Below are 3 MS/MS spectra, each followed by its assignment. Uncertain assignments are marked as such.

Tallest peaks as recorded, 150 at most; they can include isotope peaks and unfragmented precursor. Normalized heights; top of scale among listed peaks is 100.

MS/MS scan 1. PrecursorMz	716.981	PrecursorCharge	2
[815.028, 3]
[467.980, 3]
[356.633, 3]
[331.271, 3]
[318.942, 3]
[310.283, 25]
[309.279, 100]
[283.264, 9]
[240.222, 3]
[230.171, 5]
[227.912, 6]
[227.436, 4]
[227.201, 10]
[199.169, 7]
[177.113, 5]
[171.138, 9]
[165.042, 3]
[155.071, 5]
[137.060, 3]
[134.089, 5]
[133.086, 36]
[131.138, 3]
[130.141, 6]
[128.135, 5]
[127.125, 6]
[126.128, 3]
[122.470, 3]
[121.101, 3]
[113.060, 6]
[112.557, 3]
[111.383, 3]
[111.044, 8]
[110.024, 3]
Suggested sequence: no peptide assigned

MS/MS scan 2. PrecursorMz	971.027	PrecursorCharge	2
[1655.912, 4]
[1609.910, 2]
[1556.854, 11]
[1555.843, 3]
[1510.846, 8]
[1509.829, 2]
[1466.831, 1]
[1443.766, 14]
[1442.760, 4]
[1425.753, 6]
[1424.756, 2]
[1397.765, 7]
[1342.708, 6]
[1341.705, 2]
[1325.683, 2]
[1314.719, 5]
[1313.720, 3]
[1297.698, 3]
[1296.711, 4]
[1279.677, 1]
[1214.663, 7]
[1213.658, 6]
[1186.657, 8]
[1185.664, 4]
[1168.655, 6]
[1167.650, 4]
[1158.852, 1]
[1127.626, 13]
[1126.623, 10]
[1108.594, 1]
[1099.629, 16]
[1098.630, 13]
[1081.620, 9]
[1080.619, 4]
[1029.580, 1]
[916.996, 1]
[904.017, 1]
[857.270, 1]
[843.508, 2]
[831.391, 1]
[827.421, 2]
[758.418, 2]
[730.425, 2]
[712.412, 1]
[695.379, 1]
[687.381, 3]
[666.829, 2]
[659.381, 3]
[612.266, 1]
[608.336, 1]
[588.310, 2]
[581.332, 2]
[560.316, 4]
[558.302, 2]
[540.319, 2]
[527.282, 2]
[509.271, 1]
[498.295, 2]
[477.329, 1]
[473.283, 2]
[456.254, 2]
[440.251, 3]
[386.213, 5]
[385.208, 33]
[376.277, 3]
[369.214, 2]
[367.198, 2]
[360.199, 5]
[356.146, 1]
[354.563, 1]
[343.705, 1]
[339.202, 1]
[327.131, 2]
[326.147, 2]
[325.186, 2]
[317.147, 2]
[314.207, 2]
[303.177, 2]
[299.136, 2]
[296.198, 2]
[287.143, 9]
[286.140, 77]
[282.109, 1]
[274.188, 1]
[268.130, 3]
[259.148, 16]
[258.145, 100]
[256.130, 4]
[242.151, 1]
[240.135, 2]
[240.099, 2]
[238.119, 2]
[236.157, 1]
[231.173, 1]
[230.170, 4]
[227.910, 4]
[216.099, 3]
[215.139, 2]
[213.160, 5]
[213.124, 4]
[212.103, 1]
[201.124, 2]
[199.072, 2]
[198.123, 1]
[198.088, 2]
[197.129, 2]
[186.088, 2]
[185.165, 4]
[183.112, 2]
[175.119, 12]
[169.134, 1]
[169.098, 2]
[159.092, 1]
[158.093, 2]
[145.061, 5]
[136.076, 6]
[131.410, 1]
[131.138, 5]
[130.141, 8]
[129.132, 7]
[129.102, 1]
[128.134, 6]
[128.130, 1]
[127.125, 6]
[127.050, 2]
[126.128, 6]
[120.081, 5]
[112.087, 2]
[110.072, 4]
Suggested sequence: no reliable match

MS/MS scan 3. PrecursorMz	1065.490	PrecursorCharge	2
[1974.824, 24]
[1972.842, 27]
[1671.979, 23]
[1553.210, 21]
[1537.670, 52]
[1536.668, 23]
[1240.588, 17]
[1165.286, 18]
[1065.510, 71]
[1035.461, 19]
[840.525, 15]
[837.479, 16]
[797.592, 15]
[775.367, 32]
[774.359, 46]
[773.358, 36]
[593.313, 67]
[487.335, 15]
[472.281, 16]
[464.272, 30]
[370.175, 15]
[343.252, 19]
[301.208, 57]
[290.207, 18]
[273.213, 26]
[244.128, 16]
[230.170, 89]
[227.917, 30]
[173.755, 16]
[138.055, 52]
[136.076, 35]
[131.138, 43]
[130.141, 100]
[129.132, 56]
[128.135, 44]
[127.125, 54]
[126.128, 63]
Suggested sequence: unidentified

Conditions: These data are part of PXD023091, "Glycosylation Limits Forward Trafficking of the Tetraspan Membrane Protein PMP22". Taxonomy: Homo sapiens. Sample details: strain: HEK293; material: cell lysate; treatment: anti-myc co-immunoprecipitation (PMP22 bait); extract: anti-myc immunoprecipitate; method: TMT 6-plex, MudPIT LC-MS/MS. Cleaved with trypsin. Fragment ions were generated by HCD.